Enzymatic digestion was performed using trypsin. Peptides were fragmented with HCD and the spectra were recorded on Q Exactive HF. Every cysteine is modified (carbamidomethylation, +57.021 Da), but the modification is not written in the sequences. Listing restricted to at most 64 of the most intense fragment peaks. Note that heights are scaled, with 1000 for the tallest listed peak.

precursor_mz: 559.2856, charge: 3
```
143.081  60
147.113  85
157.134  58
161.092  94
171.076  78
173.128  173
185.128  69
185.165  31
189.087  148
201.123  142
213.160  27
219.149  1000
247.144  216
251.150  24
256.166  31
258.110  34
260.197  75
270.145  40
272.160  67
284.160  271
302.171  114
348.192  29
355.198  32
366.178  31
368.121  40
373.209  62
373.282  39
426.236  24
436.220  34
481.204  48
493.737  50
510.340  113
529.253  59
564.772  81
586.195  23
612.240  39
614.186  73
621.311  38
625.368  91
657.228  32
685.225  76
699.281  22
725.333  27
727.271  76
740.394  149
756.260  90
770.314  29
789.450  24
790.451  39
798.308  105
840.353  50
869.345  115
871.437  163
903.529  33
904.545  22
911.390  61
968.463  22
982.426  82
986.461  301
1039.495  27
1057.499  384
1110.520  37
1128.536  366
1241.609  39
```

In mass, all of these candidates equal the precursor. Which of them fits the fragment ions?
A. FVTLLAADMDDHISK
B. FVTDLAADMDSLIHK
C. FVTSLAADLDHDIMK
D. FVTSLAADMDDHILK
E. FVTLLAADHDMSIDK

Pick D, FVTSLAADMDDHILK.

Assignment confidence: almost certain
Annotated peaks: 219.149 a2, 1057.499 y9, 1128.536 y10, 986.461 y8, 284.160 internal TSL-H2O, 247.144 b2, 173.128 internal VT-CO, 871.437 y7, 740.394 y6, 189.087 internal TS, 201.123 internal VT, 302.171 internal TSL, 510.340 y4, 161.092 internal TS-CO, 625.368 y5, 147.113 y1, 564.772 y10++, 171.076 internal TS-H2O, 260.197 y2, 185.128 internal LA, 272.160 internal SLA, 373.209 internal TSLA, 143.081 internal AA, 529.253 y9++, 157.134 internal LA-CO, 493.737 y8++, 481.204 internal DDHI, 368.121 internal DDH, 1241.609 y11, 373.282 y3, 621.311 y11++, 1110.520 y10-H2O, 436.220 y7++, 258.110 internal AAD, 256.166 internal LAA, 366.178 internal DHI, 348.192 b3, 1039.495 y9-H2O, 251.150 internal HI